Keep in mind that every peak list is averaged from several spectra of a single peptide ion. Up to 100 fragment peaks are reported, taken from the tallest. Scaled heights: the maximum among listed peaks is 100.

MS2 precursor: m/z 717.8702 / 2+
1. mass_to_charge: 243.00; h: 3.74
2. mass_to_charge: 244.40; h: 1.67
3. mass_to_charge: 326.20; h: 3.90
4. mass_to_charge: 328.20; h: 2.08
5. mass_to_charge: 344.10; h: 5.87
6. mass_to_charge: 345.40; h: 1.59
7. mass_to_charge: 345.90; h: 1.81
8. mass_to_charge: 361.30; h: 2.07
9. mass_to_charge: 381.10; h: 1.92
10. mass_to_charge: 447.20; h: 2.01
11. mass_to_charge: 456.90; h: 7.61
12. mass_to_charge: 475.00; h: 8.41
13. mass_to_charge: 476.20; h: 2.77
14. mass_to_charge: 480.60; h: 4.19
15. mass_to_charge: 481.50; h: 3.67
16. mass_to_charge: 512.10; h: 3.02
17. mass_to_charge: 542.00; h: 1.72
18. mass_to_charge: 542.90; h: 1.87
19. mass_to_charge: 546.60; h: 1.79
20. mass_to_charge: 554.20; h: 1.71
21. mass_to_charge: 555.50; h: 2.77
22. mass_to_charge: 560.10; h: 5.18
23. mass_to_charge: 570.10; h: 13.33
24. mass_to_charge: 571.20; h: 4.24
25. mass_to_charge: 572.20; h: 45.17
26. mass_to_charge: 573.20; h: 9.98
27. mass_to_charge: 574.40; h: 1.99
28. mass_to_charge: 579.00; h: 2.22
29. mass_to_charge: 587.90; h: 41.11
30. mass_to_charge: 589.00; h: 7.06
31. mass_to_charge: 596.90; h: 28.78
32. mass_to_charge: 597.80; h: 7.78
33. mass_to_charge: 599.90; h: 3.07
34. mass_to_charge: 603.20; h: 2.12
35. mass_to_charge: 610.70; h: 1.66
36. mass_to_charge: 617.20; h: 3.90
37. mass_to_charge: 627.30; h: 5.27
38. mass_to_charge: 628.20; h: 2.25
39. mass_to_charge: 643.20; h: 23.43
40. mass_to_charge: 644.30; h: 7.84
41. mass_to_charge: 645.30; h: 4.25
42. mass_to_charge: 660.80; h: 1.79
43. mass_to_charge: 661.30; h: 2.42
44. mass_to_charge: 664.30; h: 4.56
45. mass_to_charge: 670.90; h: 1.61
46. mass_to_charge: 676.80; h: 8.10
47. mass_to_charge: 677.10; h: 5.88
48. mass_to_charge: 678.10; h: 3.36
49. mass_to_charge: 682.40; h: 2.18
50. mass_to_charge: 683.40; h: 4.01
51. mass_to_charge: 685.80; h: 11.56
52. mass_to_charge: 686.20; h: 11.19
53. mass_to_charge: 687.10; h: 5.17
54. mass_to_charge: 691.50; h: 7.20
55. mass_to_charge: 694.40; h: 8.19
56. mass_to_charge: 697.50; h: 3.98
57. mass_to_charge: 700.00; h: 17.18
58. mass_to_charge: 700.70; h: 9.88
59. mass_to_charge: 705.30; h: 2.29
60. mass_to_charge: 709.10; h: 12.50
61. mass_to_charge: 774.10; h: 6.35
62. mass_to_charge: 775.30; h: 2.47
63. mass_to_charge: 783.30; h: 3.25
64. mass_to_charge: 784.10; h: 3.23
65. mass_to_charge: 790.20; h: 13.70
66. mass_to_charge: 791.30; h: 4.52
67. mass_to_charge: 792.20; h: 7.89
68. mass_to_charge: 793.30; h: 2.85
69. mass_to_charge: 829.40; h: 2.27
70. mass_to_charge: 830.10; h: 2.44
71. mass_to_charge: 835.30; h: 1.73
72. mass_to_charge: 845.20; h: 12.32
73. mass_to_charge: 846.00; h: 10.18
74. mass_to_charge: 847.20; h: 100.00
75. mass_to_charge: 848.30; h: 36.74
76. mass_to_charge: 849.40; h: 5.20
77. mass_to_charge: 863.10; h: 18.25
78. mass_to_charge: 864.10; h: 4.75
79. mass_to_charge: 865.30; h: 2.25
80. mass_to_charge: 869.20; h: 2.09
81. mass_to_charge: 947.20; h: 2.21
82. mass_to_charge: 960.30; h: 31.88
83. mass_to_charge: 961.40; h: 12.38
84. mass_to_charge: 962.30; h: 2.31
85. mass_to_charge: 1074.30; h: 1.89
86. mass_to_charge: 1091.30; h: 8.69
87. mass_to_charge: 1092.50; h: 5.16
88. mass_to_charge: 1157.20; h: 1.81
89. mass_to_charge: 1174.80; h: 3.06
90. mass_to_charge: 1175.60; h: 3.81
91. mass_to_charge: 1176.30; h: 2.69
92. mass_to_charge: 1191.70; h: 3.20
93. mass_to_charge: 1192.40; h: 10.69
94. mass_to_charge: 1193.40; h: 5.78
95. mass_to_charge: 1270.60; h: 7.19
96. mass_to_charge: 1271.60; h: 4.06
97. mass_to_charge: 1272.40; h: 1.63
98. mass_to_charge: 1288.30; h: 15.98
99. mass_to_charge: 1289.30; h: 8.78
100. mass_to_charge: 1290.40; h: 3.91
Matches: {"IETMLGM[Oxidation]APNTLK": 0.99}
PTMs: oxidation on M7
Monoisotopic mass: 1433.7258 Da
Matched intensity: 63%
Bonds covered: 8 of 12
Peak labels: 475.00 b4+ or y4+, 560.10 a5+, 570.10 b5-H2O+, 571.20 b5-H2O+ isotope, 572.20 y5+, 573.20 y5+ isotope, 587.90 b5+, 589.00 b5+ isotope, 596.90 y11++, 643.20 y6+, 644.30 y6+ isotope, 774.10 b7-H2O+, 790.20 y7+, 791.30 y7+ isotope, 792.20 b7+, 793.30 b7+ isotope, 845.20 b8-H2O+, 847.20 y8+, 848.30 y8+ isotope, 863.10 b8+, 864.10 b8+ isotope, 960.30 y9+, 961.40 y9+ isotope, 1091.30 y10+, 1092.50 y10+ isotope, 1192.40 y11+, 1193.40 y11+ isotope, 1288.30 b12+, 1289.30 b12+ isotope

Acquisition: Sample from Escherichia coli. How were the ions fragmented? By CID. MS2 resolution: low (0.5 m/z tolerance).